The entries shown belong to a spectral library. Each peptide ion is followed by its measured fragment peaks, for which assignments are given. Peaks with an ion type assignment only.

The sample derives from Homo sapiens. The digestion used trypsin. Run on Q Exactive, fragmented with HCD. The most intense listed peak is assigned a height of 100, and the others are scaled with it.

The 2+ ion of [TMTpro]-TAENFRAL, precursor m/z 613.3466
102.055,38 imm(E)
112.087,19 imm(R-NH3)
120.081,100 imm(F)
203.139,29 y2+
305.213,36 intact tag
315.129,11 AEN internal
342.213,21 y3-NH3+
359.238,9 y3+
406.261,28 b1+
477.299,23 b2+
512.279,18 b6++
606.340,45 b3+
620.348,38 y5+
720.383,42 b4+
820.428,14 y7+
867.451,10 b5+
1006.526,10 b6-NH3+
Chance of being right: 98%

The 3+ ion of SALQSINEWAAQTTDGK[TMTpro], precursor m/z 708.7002
101.071,30 imm(Q)
115.086,6 AA-CO internal
143.081,11 AA internal
159.076,38 b2+
159.091,41 imm(W)
175.107,10 TT-CO internal
185.092,13 TT-H2O internal
199.071,5 TD-H2O internal
200.102,23 AQ internal
203.102,9 TT internal
212.102,11 QT-H2O internal
216.097,6 QS internal
217.081,11 TD internal
226.081,5 NE-H2O internal
230.112,6 QT internal
242.149,35 LQ internal
244.092,17 NE internal
254.150,5 b3-H2O+
258.123,8 WA internal
271.139,7 AAQ internal
272.160,33 b3+
283.139,5 AQT-H2O internal
301.148,8 AQT internal
305.214,8 intact tag
311.170,7 LQS-H2O internal
329.160,5 WAA internal
329.180,5 LQS internal
357.176,5 INE internal
400.217,15 b4+
430.171,13 NEW internal
451.318,40 y1+
469.239,9 b5-H2O+
487.250,9 b5+
501.207,9 NEWA internal
508.340,100 y2+
582.321,5 b6-H2O+
605.356,5 y3-H2O+
623.366,71 y3+
706.406,5 y4-H2O+
724.414,40 y4+
825.461,27 y5+
843.419,5 b8+
Chance of being right: 99%